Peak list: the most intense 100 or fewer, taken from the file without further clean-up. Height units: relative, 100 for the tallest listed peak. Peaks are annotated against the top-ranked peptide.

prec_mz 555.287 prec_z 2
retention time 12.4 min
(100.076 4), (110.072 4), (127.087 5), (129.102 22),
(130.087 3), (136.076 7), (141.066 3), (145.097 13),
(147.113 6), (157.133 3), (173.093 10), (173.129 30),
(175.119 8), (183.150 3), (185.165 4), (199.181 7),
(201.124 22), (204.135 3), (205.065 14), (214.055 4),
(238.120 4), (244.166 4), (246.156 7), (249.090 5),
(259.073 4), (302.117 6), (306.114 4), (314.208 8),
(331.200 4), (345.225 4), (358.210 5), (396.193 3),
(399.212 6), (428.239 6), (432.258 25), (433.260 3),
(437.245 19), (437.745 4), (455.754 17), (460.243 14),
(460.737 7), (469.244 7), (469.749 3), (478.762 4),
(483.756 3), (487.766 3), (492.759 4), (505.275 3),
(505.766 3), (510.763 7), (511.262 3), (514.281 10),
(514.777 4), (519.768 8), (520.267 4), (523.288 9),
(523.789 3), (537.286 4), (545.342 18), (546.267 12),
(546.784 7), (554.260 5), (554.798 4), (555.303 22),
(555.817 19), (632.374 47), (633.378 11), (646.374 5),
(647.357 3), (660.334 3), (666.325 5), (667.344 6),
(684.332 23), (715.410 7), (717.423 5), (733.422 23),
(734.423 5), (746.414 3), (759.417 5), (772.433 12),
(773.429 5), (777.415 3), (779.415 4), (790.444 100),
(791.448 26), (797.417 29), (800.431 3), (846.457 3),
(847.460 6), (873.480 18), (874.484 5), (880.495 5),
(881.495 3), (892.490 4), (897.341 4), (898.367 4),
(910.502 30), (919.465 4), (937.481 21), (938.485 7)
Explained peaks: 175.119 y1 +R, 246.156 y2 +A, 345.225 y3 +V, 432.258 y4 +S, 545.342 y5 +L, 632.374 y6 +S, 733.422 y7 +T, 790.444 y8 +G, 937.481 y9 +M(ox), 469.244 y9++, 519.768 y10++ +T, 173.093 b2 +AT, 715.410 y7-H2O, 358.210 y7-H2O++, 772.433 y8-H2O, 873.480 y9-CH4SO, 919.465 y9-H2O, 437.245 y9-CH4SO++, 460.243 y9-H2O++, 487.766 y10-CH4SO++, 510.763 y10-H2O++, 302.117 b3-H2O, 145.097 a2, 523.288 p-CH4SO++, 205.065 int M(ox)G, 249.090 int TM(ox), 306.114 int TM(ox)G, 433.260 y4 iso1, 437.745 y9-CH4SO++ iso1, 469.749 y9++ iso1, 511.262 y10-H2O++ iso1, 520.267 y10++ iso1, 523.789 p-CH4SO++ iso1, 633.378 y6 iso1, 734.423 y7 iso1, 791.448 y8 iso1, 874.484 y9-CH4SO iso1, 938.485 y9 iso1
Putative IDs:
1. ATM(ox)GTSLSVAR | 50%
2. ATM(ox)GTSISVAR | 50%
Likely also present: SIIIESHSPK (2+), giving 147.113 y1, 201.124 b2, 244.166 y2, 314.208 b3, 331.200 y3, 684.332 y6, 797.417 y7, 910.502 y8

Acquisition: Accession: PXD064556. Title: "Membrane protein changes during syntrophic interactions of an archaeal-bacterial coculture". Organisms in this study: Nitratidesulfovibrio vulgaris str. Hildenborough and Methanococcus maripaludis S2. Conditions of this sample: treatment: monoculture; material: whole cells; medium: CCMA medium, anaerobic, 37 °C; time: stationary phase. Digestion: trypsin. Acquisition: HCD on Orbitrap Exploris 480.